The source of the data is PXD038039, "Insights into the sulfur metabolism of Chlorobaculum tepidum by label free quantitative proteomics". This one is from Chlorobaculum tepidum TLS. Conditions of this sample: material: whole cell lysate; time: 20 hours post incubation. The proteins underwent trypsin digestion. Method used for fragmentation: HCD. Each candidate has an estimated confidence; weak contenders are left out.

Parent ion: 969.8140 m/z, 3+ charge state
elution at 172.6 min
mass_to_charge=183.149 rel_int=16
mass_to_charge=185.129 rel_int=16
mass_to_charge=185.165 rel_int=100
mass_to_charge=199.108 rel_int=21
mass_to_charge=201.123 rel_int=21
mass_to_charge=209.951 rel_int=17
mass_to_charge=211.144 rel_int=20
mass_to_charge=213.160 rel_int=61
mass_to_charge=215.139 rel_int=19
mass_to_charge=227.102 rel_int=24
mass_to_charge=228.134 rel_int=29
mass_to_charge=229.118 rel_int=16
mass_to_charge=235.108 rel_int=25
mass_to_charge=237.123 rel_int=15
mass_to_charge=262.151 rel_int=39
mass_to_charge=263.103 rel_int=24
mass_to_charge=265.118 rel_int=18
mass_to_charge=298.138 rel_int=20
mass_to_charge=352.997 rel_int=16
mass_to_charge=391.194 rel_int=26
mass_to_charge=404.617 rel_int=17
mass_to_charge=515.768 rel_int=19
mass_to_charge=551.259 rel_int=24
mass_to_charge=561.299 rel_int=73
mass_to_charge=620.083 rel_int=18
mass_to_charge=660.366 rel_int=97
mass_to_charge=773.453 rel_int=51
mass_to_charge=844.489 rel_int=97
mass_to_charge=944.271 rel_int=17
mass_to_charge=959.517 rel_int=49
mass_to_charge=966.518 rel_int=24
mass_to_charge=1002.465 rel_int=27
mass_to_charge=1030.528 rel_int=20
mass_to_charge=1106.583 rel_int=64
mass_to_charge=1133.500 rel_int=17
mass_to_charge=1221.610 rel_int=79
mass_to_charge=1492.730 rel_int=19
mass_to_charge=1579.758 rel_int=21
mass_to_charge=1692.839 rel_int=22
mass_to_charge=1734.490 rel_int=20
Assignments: 262.151 is y2 +SR; 391.194 is y3 +E; 561.299 is y5 +GI; 660.366 is y6 +V; 773.453 is y7 +I; 844.489 is y8 +A; 959.517 is y9 +D; 1106.583 is y10 +F; 1221.610 is y11 +D; 1492.730 is y14 +N(+0.98)GV; 1579.758 is y15 +S; 1692.839 is y16 +L; 213.160 is b2 +LV; 185.165 is a2; 185.129 is int AI; 201.123 is int LS; 229.118 is int ID; 235.108 is int DF-CO; 263.103 is int DF
Top hit: LVIDNMTQHYLSN(+0.98)GVDFDAIVGIESR
Estimated probability: 95%
Monoisotopic mass: 2906.4120 Da
Precursor error: +2.8 ppm
Explained intensity: 68%
Backbone bonds with an ion: 13 of 25
Protein's organism: Chlorobaculum tepidum
Residues the ladder does not order: L1-V2, I3-Y10, N13-V15, G22-I23, S25-R26